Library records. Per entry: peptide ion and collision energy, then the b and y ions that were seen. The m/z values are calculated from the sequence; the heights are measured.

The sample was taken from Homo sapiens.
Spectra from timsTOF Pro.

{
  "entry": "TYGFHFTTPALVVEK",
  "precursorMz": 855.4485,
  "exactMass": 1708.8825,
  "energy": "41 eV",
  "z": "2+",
  "ions": [[1445.779,27,"y13"],[1434.742,9,"b13"],[1335.673,35,"b12"],[1236.605,45,"b11"],[1123.521,45,"b10"],[1104.630,37,"y10"],[957.562,34,"y9"],[955.431,20,"b8"],[856.514,22,"y8"],[854.383,75,"b7"],[755.466,53,"y7"],[753.336,51,"b6"],[606.267,73,"b5"],[587.376,26,"y5"],[474.292,100,"y4"],[469.208,57,"b4"],[375.224,68,"y3"],[322.140,35,"b3"],[276.155,26,"y2"],[265.118,27,"b2"]]
}

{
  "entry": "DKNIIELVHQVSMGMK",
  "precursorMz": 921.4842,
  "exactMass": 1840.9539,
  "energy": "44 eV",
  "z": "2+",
  "ions": [[1507.794,61,"b13"],[1371.712,100,"y12"],[1258.628,29,"y11"],[1190.653,10,"b10"],[1129.586,20,"y10"],[1062.594,50,"b9"],[1016.502,32,"y9"],[925.535,12,"b8"],[917.433,35,"y8"],[826.467,30,"b7"],[780.374,41,"y7"],[713.383,72,"b6"],[652.316,77,"y6"],[584.340,27,"b5"],[553.247,72,"y5"],[471.256,46,"b4"],[466.215,31,"y4"],[358.172,82,"b3"],[335.175,65,"y3"],[244.129,56,"b2"]]
}

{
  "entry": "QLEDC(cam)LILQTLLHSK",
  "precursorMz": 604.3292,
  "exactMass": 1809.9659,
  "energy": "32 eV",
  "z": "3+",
  "ions": [[1052.646,37,"y9"],[939.562,30,"y8"],[872.418,17,"b7"],[841.961,39,"y14++"],[826.478,54,"y7"],[785.419,17,"y13++"],[759.334,49,"b6"],[720.898,32,"y12++"],[698.420,77,"y6"],[663.384,30,"y11++"],[646.250,61,"b5"],[597.372,48,"y5"],[583.369,41,"y10++"],[526.827,37,"y9++"],[486.219,36,"b4"],[484.288,81,"y4"],[470.285,45,"y8++"],[413.743,51,"y7++"],[371.204,100,"y3"],[371.193,17,"b3"],[242.150,34,"b2"]]
}